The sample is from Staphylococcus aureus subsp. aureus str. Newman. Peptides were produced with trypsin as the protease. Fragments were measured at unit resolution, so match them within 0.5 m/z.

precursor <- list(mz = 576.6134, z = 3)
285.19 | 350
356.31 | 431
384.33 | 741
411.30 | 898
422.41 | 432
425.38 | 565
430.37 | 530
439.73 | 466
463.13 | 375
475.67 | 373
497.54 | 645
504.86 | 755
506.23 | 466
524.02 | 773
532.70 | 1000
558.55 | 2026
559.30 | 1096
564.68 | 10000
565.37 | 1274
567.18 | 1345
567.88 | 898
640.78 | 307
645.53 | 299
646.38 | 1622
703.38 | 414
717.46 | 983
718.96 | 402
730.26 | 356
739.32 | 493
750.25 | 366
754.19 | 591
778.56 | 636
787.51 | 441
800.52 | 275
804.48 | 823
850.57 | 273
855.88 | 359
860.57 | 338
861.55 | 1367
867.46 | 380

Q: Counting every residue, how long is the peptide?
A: Residues: 14.

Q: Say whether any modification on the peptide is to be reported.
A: Yes. What should be reported: a heavy SILAC label on K3 and a heavy SILAC label on K14.

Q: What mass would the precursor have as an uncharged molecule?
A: 1726.818 Da, i.e. (m/z − 1.00728) × 3.

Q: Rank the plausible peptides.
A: QYK[Label:13C(6)15N(2)]EYFGSASEFQK[Label:13C(6)15N(2)]
Probability correct: 0.99
Competing matches: none

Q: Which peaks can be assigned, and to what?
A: 646.38 y5 | 861.55 y8 | 717.46 y6 | 411.30 b3-NH3 | 804.48 y7 | 504.86 y9++ | 430.37 y3 | 703.38 b5-NH3 | 718.96 y12++ | 867.46 b6 | 800.52 y13++